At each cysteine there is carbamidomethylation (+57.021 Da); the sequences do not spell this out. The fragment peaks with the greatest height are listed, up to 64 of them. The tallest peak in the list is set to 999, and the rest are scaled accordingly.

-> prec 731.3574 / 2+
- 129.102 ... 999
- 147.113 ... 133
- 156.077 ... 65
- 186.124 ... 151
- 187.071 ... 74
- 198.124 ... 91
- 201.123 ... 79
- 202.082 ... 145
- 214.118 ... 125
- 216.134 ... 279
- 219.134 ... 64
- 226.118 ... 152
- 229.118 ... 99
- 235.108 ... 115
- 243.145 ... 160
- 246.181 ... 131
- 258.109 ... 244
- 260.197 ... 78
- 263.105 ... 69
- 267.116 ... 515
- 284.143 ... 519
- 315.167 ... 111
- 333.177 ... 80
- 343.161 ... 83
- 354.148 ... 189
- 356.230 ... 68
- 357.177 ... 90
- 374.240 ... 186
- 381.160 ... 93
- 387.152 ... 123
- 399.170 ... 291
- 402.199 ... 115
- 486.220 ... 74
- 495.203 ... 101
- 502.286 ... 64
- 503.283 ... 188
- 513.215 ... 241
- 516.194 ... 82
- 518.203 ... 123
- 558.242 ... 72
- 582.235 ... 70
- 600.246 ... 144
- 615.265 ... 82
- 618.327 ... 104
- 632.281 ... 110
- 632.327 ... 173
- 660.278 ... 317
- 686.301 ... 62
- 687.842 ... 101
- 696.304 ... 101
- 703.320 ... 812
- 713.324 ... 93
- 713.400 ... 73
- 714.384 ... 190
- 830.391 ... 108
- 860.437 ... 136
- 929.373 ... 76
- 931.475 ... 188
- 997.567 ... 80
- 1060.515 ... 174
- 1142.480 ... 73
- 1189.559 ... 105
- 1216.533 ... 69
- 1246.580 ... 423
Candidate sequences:
1) SKGEEAEVEEQVK [very high, 99%]
PTMs: none
Mass error: +0.5 ppm
Intensity explained: 39%
Cleavage: one end was not made by the enzyme
Order taken from the database: E7-V8
Assignments:
147.113  y1
246.181  y2
374.240  y3
503.283  y4
632.327  y5
860.437  y7
931.475  y8
1060.515  y9
1189.559  y10
1246.580  y11
687.842  y12^2
216.134  b2
402.199  b4
830.391  b8
1216.533  b11
129.102  y1-H2O
356.230  y3-H2O
198.124  b2-H2O
315.167  int KGE
357.177  int EQV
387.152  int EEQ
486.220  int VEEQ

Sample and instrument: The biological source of the sample is Caenorhabditis elegans. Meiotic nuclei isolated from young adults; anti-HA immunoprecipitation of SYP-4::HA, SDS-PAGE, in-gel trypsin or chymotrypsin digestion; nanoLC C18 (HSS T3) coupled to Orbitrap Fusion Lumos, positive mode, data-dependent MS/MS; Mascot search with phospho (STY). Sample details: strain: syp-4::ha(ie29); gfp::cosa-1(meIs8); genotype: HA-tagged SYP-4, GFP-tagged COSA-1; material: meiotic nuclei from germline; time: young adult (48 hours after L1); medium: peptone-enriched nematode growth medium with E. coli OP50; treatment: bait: anti-HA antibody (SYP-4::HA); extract: anti-HA immunoprecipitation, in-gel digestion. Proteolysis was carried out with chymotrypsin.